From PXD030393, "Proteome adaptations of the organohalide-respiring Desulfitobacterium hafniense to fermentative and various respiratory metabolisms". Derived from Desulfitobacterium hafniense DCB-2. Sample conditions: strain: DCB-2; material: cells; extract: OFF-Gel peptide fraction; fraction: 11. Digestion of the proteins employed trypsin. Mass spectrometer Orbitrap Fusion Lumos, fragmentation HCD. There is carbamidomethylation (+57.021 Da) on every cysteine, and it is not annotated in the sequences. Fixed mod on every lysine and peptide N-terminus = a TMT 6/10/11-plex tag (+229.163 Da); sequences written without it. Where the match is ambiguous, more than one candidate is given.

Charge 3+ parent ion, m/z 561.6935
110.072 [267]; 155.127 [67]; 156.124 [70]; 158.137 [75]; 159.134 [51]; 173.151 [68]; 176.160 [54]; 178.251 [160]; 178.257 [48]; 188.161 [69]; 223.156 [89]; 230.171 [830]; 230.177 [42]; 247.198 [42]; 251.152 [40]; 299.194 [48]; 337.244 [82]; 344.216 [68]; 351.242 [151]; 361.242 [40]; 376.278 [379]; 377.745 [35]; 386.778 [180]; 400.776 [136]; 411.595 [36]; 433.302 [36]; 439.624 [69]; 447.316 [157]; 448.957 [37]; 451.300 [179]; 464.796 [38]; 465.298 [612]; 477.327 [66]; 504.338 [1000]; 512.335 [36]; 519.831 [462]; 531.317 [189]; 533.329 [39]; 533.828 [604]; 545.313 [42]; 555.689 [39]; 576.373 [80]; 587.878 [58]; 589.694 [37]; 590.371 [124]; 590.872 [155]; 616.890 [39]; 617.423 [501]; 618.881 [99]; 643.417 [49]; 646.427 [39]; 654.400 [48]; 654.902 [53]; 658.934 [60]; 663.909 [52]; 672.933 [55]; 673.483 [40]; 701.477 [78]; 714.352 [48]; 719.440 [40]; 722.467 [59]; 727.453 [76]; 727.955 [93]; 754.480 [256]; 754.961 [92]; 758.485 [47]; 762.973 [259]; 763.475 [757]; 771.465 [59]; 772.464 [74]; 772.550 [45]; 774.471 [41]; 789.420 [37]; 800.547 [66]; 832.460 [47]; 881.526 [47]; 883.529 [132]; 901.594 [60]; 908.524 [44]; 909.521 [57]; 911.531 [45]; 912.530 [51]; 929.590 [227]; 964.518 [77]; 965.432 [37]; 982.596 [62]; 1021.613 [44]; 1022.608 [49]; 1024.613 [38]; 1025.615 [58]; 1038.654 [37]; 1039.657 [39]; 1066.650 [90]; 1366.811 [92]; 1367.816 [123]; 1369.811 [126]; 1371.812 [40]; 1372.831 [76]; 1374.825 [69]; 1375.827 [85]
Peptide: NKVEHIGAK (very high)
Mods: only the fixed ones; Monoisotopic mass: 1682.0448 Da; Cleavages seen: 8 of 8; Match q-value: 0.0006; From protein: CRISPR-associated endoribonuclease Cas2 (cas2, B8FSL2); Protein positions: 80-88; Observed mass: 1682.059 Da; Order not shown by the fragments: none
Fragment assignments: 110.072 is Imm-H | 223.156 is int(HI-CO) | 230.171 is tag ion | 251.152 is int(HI) | 344.216 is b1 | 351.242 is b2 2+ | 376.278 is y1 | 377.745 is y5 2+ | 400.776 is b3 2+ | 447.316 is y2 | 465.298 is b4 2+ | 504.338 is y3 | 533.828 is b5 2+ | 555.689 is prec-H2O 3+ | 590.371 is b6 2+ | 590.872 is b6 2+ isotope | 617.423 is y4 | 618.881 is b7 2+ | 654.400 is b8 2+ | 654.902 is b8 2+ isotope | 673.483 is a2 | 701.477 is b2 | 754.480 is y5 | 772.550 is a3 | 800.547 is b3 | 883.529 is y6 | 901.594 is a4 | 929.590 is b4 | 982.596 is y7 | 1038.654 is a5 | 1039.657 is a5 isotope | 1066.650 is b5